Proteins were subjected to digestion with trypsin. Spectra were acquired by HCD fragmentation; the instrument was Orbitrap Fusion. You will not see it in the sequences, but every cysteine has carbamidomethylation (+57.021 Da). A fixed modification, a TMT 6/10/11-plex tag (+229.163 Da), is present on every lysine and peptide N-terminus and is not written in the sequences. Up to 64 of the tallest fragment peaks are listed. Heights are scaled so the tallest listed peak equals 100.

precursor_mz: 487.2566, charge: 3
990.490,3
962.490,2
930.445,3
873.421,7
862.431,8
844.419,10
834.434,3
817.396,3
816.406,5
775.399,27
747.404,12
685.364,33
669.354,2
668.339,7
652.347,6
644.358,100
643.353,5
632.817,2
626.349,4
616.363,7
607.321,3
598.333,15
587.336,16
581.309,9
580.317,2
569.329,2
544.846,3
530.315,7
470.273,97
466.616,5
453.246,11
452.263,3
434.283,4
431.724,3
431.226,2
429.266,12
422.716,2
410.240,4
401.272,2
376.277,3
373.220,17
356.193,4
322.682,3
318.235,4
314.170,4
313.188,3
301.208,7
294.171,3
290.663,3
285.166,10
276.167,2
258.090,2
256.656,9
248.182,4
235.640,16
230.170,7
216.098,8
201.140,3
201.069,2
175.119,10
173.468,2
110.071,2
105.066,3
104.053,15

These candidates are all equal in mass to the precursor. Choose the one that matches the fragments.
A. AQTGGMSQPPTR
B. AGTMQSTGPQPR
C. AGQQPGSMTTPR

AQTGGMSQPPTR, option A.

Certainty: 99%
Peak identities: {"b5": 644.358, "y4": 470.273, "y6": 685.364, "b6": 775.399, "y3": 373.220, "y4 2+": 235.640, "b4": 587.336, "imm M": 104.053, "y5": 598.333, "b2": 429.266, "a6": 747.404, "y4-NH3": 453.246, "y1": 175.119, "b7-H2O": 844.419, "y5-NH3": 581.309, "int. SQ": 216.098, "b7": 862.431, "a5": 616.363, "b3": 530.315, "b1": 301.208, "whole tag": 230.170, "y8": 873.421, "y6-NH3": 668.339, "y7": 816.406, "y3-NH3": 356.193, "b5-H2O": 626.349, "b8": 990.490, "y9": 930.445, "y5-H2O 2+": 290.663, "y4-H2O": 452.263, "a7": 834.434, "a2": 401.272, "y2": 276.167, "y5-H2O": 580.317, "b4-H2O": 569.329, "a8": 962.490}